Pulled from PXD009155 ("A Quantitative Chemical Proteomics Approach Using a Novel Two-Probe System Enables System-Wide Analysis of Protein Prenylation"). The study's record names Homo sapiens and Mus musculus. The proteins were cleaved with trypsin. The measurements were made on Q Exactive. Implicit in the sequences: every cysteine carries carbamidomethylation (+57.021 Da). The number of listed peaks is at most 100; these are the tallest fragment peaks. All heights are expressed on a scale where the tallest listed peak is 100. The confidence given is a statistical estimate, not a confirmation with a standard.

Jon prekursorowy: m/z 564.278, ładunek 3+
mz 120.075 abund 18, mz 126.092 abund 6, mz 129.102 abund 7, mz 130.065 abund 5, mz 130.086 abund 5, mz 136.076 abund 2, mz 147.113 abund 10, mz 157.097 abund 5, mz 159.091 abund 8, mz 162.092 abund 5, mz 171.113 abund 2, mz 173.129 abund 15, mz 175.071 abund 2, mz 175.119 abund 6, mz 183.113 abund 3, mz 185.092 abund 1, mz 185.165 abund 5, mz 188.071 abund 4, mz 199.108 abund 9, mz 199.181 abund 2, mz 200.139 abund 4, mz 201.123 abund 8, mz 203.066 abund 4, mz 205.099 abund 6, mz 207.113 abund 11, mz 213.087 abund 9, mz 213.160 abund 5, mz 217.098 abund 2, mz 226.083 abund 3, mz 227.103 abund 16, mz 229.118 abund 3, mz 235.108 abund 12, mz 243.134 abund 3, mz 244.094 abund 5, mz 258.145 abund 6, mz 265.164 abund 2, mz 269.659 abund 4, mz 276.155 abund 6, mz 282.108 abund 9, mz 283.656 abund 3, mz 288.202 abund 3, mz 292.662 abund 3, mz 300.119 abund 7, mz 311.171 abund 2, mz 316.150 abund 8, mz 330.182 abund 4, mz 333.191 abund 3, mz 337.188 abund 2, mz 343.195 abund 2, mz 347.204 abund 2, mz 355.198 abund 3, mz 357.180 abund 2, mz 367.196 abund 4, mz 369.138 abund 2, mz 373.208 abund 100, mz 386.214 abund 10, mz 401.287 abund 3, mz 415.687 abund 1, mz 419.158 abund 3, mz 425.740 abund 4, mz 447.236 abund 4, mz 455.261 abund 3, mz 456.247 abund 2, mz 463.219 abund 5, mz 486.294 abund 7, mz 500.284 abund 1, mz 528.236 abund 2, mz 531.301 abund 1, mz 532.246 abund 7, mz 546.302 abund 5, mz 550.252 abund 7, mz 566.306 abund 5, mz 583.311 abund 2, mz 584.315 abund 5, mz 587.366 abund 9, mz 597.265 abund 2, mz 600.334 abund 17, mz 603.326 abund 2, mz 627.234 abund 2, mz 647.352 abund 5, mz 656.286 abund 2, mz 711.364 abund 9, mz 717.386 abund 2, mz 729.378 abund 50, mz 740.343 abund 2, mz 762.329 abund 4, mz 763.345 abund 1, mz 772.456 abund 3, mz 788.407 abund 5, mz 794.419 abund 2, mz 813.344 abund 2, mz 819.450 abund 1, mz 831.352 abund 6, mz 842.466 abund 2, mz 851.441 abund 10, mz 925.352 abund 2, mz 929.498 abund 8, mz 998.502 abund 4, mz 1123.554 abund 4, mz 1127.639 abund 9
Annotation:
| m/z | ion |
|---|---|
| 147.113 | y1 +K |
| 276.155 | y2 +E |
| 373.208 | y3 +P |
| 486.294 | y4 +I |
| 600.334 | y5 +N |
| 729.378 | y6 +E |
| 842.466 | y7 +L |
| 929.498 | y8 +S |
| 235.108 | b2 +FS |
| 463.219 | b4 +ID |
| 550.252 | b5 +S |
| 762.329 | b7 +PD |
| 129.102 | y1-H2O |
| 130.086 | y1-NH3 |
| 258.145 | y2-H2O |
| 355.198 | y3-H2O |
| 583.311 | y5-NH3 |
| 711.364 | y6-H2O |
| 456.247 | y8-H2O++ |
| 1123.554 | y10-H2O |
| 217.098 | b2-H2O |
| 330.182 | b3-H2O |
| 532.246 | b5-H2O |
| 831.352 | b8-H2O |
| 207.113 | a2 |
| 157.097 | internal SP-CO |
| 173.129 | internal SI-CO |
| 175.071 | internal DS-CO |
| 183.113 | internal SI-H2O |
| 185.092 | internal SP |
| 199.108 | internal PE-CO |
| 201.123 | internal SI |
| 203.066 | internal DS |
| 213.087 | internal PD |
| 226.083 | internal EN-H2O |
| 227.103 | internal PE |
| 229.118 | internal ID |
| 243.134 | internal LE |
| 244.094 | internal EN |
| 282.108 | internal DSP-H2O |
| 300.119 | internal DSP |
| 316.150 | internal SID |
| 357.180 | internal LEN |
| 656.286 | internal PDSLEN |
Peptide matches: {"FSIDSPDSLENIPEK": 0.99}
Calculated monoisotopic mass: 1689.8097 Da; Explained intensity: 65%; Backbone bonds with an ion: 11 of 14; Observed mass: 1689.812 Da; Peptide ends: one end was not made by the enzyme